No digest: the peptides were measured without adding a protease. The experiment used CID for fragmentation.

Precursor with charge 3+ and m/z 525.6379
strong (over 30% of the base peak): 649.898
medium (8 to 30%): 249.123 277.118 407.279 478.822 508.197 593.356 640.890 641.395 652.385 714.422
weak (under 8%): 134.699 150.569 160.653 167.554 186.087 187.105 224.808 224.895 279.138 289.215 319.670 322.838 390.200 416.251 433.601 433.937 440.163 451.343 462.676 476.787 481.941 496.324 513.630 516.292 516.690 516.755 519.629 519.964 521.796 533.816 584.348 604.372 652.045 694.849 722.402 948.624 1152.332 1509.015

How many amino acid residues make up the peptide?
It has 14 residues.

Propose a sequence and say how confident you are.
FELGGDKKRKGQVI
Confidence in the match: 0.99

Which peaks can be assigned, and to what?
186.087: int GQ; 249.123: a2; 277.118: b2; 390.200: b3; 416.251: y4; 433.601: y12³⁺; 478.822: y8²⁺; 516.292: b9²⁺; 519.629: parent-H2O³⁺; 519.964: parent-NH3³⁺; 584.348: y11-H2O²⁺; 593.356: y11²⁺; 640.890: y12-H2O²⁺; 641.395: y12-NH3²⁺; 649.898: y12²⁺; 714.422: y13²⁺; 722.402: b13²⁺